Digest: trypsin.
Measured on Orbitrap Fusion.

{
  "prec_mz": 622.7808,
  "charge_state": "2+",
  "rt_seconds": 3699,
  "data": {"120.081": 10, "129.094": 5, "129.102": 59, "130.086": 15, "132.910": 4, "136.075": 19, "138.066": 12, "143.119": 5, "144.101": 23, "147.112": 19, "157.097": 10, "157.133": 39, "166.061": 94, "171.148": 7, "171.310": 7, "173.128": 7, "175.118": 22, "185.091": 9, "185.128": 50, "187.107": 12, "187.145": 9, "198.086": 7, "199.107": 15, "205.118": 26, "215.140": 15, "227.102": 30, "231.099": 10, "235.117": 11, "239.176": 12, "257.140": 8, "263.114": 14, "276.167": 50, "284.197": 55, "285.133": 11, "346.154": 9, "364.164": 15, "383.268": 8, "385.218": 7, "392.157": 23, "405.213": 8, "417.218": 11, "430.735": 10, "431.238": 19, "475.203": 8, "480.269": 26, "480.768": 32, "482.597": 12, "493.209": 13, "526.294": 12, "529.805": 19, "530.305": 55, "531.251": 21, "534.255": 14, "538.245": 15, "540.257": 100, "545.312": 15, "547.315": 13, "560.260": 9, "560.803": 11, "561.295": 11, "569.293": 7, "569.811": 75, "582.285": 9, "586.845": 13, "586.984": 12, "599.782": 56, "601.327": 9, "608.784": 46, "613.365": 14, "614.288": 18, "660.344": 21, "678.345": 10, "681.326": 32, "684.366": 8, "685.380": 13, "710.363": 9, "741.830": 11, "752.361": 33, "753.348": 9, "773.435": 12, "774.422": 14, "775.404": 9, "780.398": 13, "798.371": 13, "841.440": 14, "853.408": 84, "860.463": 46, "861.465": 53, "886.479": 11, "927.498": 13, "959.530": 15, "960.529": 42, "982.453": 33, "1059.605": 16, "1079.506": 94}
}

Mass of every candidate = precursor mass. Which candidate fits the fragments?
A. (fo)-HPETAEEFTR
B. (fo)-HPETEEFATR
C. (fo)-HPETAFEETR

Option C.

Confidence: 90%
What each peak is:
m/z 120.081: imm F
m/z 138.066: a1
m/z 166.061: b1
m/z 175.118: y1
m/z 235.117: a2
m/z 263.114: b2
m/z 276.167: y2
m/z 364.164: a3
m/z 392.157: b3
m/z 405.213: y3
m/z 475.203: b4-H2O
m/z 493.209: b4
m/z 531.251: y9-H2O++
m/z 534.255: y4
m/z 540.257: y9++
m/z 681.326: y5
m/z 752.361: y6
m/z 853.408: y7
m/z 982.453: y8
m/z 1079.506: y9